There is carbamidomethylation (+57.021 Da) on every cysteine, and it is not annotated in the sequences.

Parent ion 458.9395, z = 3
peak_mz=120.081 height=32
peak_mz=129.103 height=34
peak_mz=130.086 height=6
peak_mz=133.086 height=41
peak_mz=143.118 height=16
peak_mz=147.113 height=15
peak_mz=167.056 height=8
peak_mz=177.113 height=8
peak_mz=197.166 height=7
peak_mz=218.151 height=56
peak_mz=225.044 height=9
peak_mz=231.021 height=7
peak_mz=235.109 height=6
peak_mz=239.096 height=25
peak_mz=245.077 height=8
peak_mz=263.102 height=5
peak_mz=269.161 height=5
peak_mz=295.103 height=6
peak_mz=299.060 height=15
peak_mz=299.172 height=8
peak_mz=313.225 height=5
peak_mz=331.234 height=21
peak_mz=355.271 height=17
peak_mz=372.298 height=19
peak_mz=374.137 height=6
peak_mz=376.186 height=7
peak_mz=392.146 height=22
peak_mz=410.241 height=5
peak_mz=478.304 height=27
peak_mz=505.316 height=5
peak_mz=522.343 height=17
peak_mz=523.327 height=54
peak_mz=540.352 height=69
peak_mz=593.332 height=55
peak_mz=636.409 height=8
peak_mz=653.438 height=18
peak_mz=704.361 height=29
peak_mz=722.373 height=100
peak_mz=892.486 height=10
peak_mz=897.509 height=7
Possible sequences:
1. KLLQGLEDFIAK	99%
Chemical formula: C64H107N15O18
Theoretical neutral mass: 1373.7919 Da
Intensity explained: 79%
Neutral mass: 1373.797 Da
Order taken from the database: K1-L3
Assigned peaks: 120.081 imm F, 129.103 y1-H2O, 130.086 y1-NH3, 147.113 y1, 218.151 y2, 235.109 int. DF-CO, 245.077 int. ED, 263.102 int. DF, 299.172 int. LQG, 313.225 y3-H2O, 331.234 y3, 355.271 b3, 374.137 int. EDF-H2O, 376.186 int. DFI, 392.146 int. EDF, 478.304 y4, 522.343 b5-H2O, 523.327 b5-NH3, 540.352 b5, 593.332 y5, 636.409 b6-NH3, 653.438 b6, 704.361 y6-H2O, 722.373 y6, 892.486 y8, 897.509 b8

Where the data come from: Sample: Homo sapiens. The fragments were produced by HCD.